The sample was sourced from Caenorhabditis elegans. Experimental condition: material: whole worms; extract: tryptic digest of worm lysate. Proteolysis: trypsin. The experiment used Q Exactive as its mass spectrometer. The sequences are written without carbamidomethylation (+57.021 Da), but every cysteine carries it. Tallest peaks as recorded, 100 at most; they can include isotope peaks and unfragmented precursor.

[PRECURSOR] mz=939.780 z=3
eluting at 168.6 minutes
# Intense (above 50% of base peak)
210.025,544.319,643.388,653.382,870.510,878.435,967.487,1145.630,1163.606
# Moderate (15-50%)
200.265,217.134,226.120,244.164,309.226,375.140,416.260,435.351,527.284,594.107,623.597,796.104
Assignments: 416.260 = y3 +LQR, 544.319 = y4 +Q, 643.388 = y5 +V, 870.510 = y7 +NI, 1145.630 = y9 +FQ, 527.284 = y4-NH3
Peptide call: MQDPNWSEQADEQLFQNIVQLQR - 0.90
Molecular formula: C121H185N35O41S
Cleavages seen: 5 of 22
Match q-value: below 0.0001
Source protein: TPR_MLP1_2 domain-containing protein (npp-21, Q5WRT9)
Protein's organism: Caenorhabditis elegans